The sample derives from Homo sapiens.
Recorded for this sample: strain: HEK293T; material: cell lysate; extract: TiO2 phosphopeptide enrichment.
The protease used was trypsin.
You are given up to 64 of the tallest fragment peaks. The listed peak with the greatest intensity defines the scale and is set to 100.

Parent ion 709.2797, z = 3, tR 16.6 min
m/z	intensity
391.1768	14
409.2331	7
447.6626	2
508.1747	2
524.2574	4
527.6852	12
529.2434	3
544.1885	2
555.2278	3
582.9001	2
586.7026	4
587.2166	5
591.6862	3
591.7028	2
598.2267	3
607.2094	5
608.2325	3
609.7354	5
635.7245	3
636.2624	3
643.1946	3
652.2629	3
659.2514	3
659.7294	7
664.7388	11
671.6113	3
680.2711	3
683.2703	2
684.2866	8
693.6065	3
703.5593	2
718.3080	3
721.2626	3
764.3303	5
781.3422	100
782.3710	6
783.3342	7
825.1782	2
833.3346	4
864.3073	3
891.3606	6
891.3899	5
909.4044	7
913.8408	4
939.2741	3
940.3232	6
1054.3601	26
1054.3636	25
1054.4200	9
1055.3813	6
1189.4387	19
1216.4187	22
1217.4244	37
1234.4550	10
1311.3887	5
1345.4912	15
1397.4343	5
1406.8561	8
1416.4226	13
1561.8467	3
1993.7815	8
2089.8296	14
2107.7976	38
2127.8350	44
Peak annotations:
391.18 → y6²⁺
409.23 → y3
524.26 → y4
527.69 → b9²⁺
598.23 → b6
664.74 → b11-NH3²⁺
680.27 → b7-NH3
684.29 → y5
781.34 → y6
833.33 → y12²⁺
891.39 → y7-H2O
909.40 → y7
940.32 → b8
1054.36 → b9
1189.44 → a10
1217.42 → b10
1345.49 → b11
1993.78 → y16-NH3
Suggested sequence: DGSSNHVY(+79.97)NYQPC(+57.02)DHPR
Posterior probability: 0.99
Molecular formula: C85H121N28O33PS | Theoretical neutral mass: 2124.8109 Da | Precursor mass error: +3.0 ppm | Share of listed intensity explained: 47% | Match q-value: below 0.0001 | Protein's organism: Homo sapiens | Neutral mass: 2124.817 Da | Order not shown by the fragments: D1-N5, V7-Y8, H15-R17